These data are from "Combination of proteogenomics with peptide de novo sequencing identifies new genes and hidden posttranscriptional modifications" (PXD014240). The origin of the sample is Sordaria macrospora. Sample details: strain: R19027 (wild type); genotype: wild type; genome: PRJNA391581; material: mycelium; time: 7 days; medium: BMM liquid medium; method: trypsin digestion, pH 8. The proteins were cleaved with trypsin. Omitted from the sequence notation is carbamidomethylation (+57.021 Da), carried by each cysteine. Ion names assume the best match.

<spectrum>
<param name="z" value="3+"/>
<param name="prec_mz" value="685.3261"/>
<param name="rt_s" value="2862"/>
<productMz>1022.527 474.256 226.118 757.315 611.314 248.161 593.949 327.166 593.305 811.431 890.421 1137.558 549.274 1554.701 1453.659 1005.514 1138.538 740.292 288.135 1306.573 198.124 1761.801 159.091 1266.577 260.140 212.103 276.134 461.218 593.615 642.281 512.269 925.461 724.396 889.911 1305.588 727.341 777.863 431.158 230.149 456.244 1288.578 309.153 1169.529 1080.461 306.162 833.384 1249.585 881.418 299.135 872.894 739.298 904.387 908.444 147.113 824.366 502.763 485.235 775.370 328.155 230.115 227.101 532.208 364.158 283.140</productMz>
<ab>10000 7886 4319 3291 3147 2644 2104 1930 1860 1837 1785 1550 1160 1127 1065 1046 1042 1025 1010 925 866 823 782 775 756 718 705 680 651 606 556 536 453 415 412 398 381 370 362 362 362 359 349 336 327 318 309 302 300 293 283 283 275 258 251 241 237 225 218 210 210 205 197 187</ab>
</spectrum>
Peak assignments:
147.113: y1
159.091: immonium W
198.124: int. PQ-CO
212.103: int. PN
226.118: int. PQ
227.101: int. PE
230.115: int. QT
230.149: y2-H2O
248.161: y2
260.140: int. TW-CO
276.134: b3
288.135: int. TW
299.135: int. PNS
306.162: y5 2+
309.153: int. PQT-H2O
327.166: int. PQT
431.158: int. WED
456.244: y4-H2O
474.256: y4
502.763: y9-H2O 2+
532.208: int. TWED
549.274: int. PNSIH
593.305: y5-H2O
593.615: y15 3+
611.314: y5
724.396: y6
757.315: int. PQTWED
811.431: y7
908.444: y8-NH3
1022.527: y9
1137.558: y10
1761.801: y15-NH3
Call: GAFPQTWEDPNSIHPETK, probability 99%
Mods: none
Chemical formula: C92H132N24O30
Mass error: +1.1 ppm
Cleavages seen: 9 of 17
From protein: Inorganic pyrophosphatase (SMACR_00229, A0A8S9A903)
Organism: Sordaria macrospora
Neutral mass: 2052.956 Da
Cleavage: one end was not made by the enzyme